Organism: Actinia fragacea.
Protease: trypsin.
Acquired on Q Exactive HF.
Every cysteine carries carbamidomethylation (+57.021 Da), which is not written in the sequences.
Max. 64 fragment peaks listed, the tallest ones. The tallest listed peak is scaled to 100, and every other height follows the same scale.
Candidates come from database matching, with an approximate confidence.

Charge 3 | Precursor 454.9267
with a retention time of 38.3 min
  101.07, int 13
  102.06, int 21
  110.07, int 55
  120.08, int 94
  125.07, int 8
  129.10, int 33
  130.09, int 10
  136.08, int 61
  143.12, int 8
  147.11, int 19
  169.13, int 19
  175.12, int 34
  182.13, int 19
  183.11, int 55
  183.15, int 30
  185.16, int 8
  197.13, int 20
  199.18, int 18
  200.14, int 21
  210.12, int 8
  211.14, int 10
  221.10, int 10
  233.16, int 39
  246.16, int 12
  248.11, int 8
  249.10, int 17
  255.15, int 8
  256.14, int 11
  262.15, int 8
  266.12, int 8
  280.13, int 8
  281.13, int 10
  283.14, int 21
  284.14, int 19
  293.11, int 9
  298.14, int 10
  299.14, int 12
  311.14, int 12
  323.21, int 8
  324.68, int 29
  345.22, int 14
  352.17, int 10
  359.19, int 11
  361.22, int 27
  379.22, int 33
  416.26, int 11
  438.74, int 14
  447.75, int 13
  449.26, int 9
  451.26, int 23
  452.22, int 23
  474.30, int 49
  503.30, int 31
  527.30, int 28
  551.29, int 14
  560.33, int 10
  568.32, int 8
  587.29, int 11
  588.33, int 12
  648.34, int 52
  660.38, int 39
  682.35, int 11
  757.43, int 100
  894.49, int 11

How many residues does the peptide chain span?
Peptide length = 11 residues.

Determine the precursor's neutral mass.
1361.758 Da, found by subtracting 1.00728 from the m/z and multiplying the difference by 3.

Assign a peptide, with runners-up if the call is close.
QVLQHPWIVSR
Confidence: almost certain, 99%

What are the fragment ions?
y1 = 175.12, y2 = 262.15, y3 = 361.22, y4 = 474.30, y5 = 660.38, y6 = 757.43, y6++ = 379.22, y7 = 894.49, y7++ = 447.75, y9++ = 568.32, y7-H2O++ = 438.74, b2-H2O = 210.12, b3-H2O = 323.21, b4-H2O = 451.26, b5-H2O = 588.33, a1 = 101.07, a2 = 200.14, imm(H) = 110.07

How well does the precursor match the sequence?
Taking 454.9262 as the calculated m/z, the error equals +1.1 ppm.

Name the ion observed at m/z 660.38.
m/z 660.38 is y5: the last 5 residues (WIVSR), charge 1+.

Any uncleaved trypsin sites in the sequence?
Zero missed sites.